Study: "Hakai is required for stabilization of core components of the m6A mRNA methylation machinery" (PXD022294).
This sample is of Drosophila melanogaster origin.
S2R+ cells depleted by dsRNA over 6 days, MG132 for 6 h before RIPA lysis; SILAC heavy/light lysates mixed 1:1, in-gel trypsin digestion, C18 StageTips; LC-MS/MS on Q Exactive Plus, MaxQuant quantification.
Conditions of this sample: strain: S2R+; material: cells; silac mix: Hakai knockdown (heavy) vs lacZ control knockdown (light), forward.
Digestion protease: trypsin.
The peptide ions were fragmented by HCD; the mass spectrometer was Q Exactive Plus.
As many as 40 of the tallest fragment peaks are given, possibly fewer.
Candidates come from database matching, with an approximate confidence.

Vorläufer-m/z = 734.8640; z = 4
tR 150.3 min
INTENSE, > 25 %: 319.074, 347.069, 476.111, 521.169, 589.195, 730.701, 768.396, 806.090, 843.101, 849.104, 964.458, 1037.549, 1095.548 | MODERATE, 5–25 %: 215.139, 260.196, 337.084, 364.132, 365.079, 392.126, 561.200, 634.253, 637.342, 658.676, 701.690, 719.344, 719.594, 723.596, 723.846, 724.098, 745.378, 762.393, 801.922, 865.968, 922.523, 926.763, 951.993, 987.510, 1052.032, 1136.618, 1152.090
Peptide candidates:
1) C[Nethylmaleimide]YEILSEAGDKISEHVDEYKEILK (99%)
Error: +3.7 ppm; Share of listed intensity explained: 56%; Bonds covered: 15 of 23; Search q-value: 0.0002; Protein match: Apoptosis inhibitor 5 homolog (cass, Q9V431); Position in protein: 10-33
Fragment ions: 260.196 [y2] | 364.132 [a2] | 392.126 [b2] | 521.169 [b3] | 634.253 [b4] | 637.342 [y10²⁺] | 658.676 [y17³⁺] | 701.690 [y18³⁺] | 730.701 [y19³⁺] | 745.378 [y12²⁺] | 768.396 [y20³⁺] | 801.922 [y13²⁺] | 806.090 [y21³⁺] | 849.104 [y22³⁺] | 865.968 [y14²⁺] | 922.523 [y7] | 951.993 [y16²⁺] | 987.510 [y17²⁺] | 1037.549 [y8] | 1052.032 [y18²⁺] | 1095.548 [y19²⁺] | 1136.618 [y9] | 1152.090 [y20²⁺]